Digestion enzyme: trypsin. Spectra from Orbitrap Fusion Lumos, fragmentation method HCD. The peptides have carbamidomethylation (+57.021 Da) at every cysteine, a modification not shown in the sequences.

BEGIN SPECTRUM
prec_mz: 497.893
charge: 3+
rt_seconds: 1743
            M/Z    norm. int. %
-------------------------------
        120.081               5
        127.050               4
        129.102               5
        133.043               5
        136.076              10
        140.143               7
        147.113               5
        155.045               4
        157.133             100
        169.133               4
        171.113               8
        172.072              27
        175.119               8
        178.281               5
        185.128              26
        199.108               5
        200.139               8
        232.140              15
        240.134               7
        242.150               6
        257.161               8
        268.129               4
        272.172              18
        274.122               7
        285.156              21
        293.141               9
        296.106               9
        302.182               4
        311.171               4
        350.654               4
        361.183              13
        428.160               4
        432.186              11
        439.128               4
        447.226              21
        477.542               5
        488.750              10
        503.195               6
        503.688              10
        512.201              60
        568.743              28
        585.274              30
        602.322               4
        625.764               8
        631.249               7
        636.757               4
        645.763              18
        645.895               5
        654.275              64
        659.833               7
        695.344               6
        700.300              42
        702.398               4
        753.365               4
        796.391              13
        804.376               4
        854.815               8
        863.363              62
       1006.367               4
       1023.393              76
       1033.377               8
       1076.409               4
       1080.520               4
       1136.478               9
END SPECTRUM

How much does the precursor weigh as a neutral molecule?
Neutral mass: 1490.657 Da; formula: (m/z − 1.00728) × 3.

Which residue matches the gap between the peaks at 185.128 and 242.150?
A difference of 57.022 is observed; it matches glycine (G), residue mass 57.021.

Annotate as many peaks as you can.
175.119 y1 +R, 232.140 y2 +G, 361.183 y3 +E, 585.274 y5 +SH, 293.141 y5²⁺, 700.300 y6 +D, 350.654 y6²⁺, 863.363 y7 +Y, 432.186 y7²⁺, 1023.393 y8 +C, 512.201 y8²⁺, 1136.478 y9 +I, 568.743 y9²⁺, 625.764 y10²⁺ +N, 654.275 y11²⁺ +G, 185.128 b2 +AL, 242.150 b3 +G, 1006.367 y8-NH3, 503.195 y8-H2O²⁺, 503.688 y8-NH3²⁺, 645.763 y11-NH3²⁺, 157.133 a2, 171.113 int LG, 172.072 int GN, 274.122 int IC, 285.156 int LGN, 439.128 int CYD, 133.043 Imm-C(cam), 136.076 Imm-Y

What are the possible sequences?
ALGNICYDSHEGR, 0.99

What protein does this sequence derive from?
Rap1 GTPase-GDP dissociation stimulator 1 (RAP1GDS1, P52306), residues 112 to 124.

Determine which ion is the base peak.
The peak at m/z 157.133 is a2: the first 2 residues (AL), charge 1+, minus CO.

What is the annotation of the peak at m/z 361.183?
At m/z 361.183 the ion is y3, which denotes the last 3 residues (EGR), charge 1+.

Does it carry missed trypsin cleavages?
None.